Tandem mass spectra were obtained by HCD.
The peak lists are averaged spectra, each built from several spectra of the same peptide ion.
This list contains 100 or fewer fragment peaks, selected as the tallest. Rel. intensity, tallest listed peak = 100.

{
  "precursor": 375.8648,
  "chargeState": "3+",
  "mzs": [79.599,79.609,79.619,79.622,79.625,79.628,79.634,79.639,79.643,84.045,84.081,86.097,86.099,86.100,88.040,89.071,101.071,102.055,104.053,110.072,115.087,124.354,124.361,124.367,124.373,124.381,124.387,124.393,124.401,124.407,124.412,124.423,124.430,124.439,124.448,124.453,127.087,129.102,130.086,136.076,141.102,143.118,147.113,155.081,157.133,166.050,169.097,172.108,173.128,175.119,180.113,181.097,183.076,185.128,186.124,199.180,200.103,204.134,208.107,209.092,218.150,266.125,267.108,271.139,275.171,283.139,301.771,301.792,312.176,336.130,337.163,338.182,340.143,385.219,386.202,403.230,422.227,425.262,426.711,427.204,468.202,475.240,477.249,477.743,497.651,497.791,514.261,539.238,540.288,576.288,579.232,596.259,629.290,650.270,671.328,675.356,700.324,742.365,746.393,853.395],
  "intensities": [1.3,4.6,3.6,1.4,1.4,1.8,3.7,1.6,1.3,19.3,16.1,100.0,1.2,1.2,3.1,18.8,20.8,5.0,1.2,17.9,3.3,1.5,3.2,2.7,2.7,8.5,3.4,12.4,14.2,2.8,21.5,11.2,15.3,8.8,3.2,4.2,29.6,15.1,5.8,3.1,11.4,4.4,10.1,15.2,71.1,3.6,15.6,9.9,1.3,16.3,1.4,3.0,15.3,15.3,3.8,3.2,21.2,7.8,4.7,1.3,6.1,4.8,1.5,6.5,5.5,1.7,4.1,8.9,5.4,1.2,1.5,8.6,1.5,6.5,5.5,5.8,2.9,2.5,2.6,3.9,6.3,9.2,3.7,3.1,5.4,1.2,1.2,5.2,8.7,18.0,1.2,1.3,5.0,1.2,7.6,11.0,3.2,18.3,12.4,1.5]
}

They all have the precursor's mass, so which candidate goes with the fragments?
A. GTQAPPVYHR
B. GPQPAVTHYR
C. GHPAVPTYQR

Candidate B, GPQPAVTHYR.

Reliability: secure, 98%
Assigned peaks: imm(Q-NH3) at 84.045, imm(Q) at 101.071, imm(H) at 110.072, a2 at 127.087, imm(Y) at 136.076, b2 at 155.081, y1 at 175.119, b3 at 283.139, y2 at 338.182, y7++ at 422.227, y3 at 475.240, y8-H2O++ at 477.249, y8-NH3++ at 477.743, y4 at 576.288, y5 at 675.356, y6 at 746.393
Apparently also in the isolation window: ALAQAMHQAGK, 3+, precursor 375.87. Ions: y1 at 147.113, b2 at 185.128, y2 at 204.134, y3 at 275.171, y4 at 403.230, y5 at 540.288, y6 at 671.328, y7 at 742.365